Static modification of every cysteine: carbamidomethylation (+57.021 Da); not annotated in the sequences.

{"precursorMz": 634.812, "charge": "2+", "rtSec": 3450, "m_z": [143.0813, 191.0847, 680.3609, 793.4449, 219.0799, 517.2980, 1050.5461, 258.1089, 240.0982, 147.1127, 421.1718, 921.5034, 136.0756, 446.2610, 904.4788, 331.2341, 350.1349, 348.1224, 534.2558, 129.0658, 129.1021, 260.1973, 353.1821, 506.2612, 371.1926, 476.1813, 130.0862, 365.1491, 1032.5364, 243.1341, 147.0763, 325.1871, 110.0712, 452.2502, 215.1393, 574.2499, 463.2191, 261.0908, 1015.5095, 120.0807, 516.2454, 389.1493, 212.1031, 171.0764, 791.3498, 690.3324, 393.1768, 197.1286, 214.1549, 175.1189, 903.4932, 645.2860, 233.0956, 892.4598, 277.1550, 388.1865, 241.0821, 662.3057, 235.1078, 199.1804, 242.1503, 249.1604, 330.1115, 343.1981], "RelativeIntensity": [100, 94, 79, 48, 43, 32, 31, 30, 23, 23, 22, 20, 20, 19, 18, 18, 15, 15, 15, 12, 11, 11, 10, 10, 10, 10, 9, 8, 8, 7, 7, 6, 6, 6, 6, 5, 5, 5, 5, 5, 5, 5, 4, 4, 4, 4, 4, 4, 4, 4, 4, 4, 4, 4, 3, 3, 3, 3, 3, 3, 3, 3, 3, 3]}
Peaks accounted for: y1 (147.1127) | y2 (260.1973) | y3 (331.2341) | y4 (446.2610) | y5 (517.2980) | y6 (680.3609) | y7 (793.4449) | y8 (921.5034) | y9 (1050.5461) | b2 (219.0799) | b3 (348.1224) | b4 (476.1813) | y1-H2O (129.1021) | y1-NH3 (130.0862) | y8-H2O (903.4932) | y8-NH3 (904.4788) | y8-H2O^2 (452.2502) | y9-H2O (1032.5364) | b3-H2O (330.1115) | a2 (191.0847) | internal QI-CO (214.1549) | internal ME-CO (233.0956) | internal YA (235.1078) | internal EQ-H2O (240.0982) | internal QI (242.1503) | internal IY-CO (249.1604) | internal EQ (258.1089) | internal ME (261.0908) | internal IY (277.1550) | internal YAD (350.1349) | internal EQI-H2O (353.1821) | internal EQI (371.1926) | internal MEQ (389.1493) | internal YADA (421.1718) | internal IYAD (463.2191) | internal EQIY (534.2558) | immonium Y (136.0756)
Peptide: SMEQIYADAIK
How sure: high
Molecular formula: C55H89N13O19S | Theoretical neutral mass: 1267.6118 Da | Share of listed intensity explained: 74% | Order taken from the database: S1-M2

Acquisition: Peptides were generated by digestion with trypsin. Fragmentation by HCD; spectra measured on Orbitrap Exploris 480.